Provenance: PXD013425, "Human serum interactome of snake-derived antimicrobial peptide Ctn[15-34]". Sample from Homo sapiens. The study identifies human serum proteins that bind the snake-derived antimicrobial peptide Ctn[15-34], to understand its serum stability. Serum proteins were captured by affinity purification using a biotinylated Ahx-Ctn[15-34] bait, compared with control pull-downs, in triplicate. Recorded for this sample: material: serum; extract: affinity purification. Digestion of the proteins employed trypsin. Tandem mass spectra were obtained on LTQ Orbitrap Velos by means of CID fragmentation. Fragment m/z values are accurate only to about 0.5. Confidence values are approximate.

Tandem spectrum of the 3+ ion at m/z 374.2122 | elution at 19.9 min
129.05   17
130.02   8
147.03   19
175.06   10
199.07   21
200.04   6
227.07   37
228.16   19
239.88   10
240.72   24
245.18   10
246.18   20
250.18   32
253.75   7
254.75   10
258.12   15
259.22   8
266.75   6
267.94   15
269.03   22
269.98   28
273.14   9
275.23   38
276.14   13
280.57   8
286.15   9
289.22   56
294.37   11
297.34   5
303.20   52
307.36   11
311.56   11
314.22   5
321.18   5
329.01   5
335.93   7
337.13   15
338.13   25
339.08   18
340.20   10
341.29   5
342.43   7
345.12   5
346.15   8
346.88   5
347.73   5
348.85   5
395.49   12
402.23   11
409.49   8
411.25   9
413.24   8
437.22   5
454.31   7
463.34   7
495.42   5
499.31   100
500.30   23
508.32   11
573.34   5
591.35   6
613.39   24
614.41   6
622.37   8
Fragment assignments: y1+ = 175.06; y4++ = 250.18; b5++ = 254.75; y2-NH3+ = 286.15; y2+ = 303.20; y5++ = 307.36; y3+ = 402.23; b4+ = 437.22; y4+ = 499.31; y4+ isotope = 500.30; b5+ = 508.32; y5+ = 613.39; y5+ isotope = 614.41; b6+ = 622.37
Top hit: PKNPANPVQR - 99%
Elemental formula: C48H81N17O14; Calculated mass: 1119.6149 Da; Mass error: -0.1 ppm; Intensity explained: 33%; Backbone bonds with an ion: 6 of 9; Neutral mass: 1119.615 Da; Stretches of unproven order: P1-P4